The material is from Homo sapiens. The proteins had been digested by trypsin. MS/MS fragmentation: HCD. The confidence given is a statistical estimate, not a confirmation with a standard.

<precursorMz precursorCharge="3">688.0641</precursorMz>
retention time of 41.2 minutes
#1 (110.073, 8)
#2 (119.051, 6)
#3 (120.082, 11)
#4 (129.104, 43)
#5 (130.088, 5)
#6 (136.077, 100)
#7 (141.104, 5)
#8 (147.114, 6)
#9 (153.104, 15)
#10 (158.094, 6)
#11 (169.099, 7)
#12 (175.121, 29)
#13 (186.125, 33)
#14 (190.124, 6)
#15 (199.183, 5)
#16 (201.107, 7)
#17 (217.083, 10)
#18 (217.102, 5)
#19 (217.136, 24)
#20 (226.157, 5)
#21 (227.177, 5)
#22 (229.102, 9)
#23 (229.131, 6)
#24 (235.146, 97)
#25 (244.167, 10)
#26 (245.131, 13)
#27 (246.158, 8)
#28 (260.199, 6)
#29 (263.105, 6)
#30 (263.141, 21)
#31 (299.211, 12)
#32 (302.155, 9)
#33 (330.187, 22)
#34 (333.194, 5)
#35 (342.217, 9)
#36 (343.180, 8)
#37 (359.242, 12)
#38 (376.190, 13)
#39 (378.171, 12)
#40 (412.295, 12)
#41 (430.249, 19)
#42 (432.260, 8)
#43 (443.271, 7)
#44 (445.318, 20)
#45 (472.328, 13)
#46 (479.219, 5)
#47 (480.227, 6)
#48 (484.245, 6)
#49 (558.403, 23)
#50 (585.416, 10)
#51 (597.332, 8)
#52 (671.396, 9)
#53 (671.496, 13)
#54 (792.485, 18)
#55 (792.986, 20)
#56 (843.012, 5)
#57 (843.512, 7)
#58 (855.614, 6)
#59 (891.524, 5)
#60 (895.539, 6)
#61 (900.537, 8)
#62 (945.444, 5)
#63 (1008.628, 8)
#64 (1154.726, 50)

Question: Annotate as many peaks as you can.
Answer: 147.114 (y1 +K), 260.199 (y2 +I), 445.318 (y4 +GK), 558.403 (y5 +L), 855.614 (y8 +ALI), 1154.726 (y11 +PSD), 792.485 (y15²⁺), 843.012 (y16²⁺ +T), 263.141 (b2 +YV), 378.171 (b3 +D), 479.219 (b4 +T), 129.104 (y1-H2O), 130.088 (y1-NH3), 891.524 (y17-H2O²⁺), 245.131 (b2-H2O), 235.146 (a2), 186.125 (internal GK), 199.183 (internal LI-CO), 217.083 (internal DT), 226.157 (internal KP), 227.177 (internal LI), 299.211 (internal LGK), 302.155 (internal PFG), 333.194 (internal FGK), 412.295 (internal ILGK), 430.249 (internal PFGK), 484.245 (internal PSDAL), 597.332 (internal PSDALI), 120.082 (imm. F), 136.077 (imm. Y), 792.986 (y15²⁺ M+1), 843.512 (y16²⁺ M+1)

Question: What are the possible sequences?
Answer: YVDTPFGKPSDALILGKIK
Est. probability: 99%

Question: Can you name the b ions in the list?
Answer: b2, b3 and b4.

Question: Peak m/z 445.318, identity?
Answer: m/z 445.318 represents y4, namely the last 4 residues (GKIK), charge 1+.

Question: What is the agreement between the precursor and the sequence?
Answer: The expected m/z is 688.0576, making the error +9.4 ppm.

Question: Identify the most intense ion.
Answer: The ion imm. Y gives the peak at m/z 136.077; it corresponds to the immonium ion of tyrosine.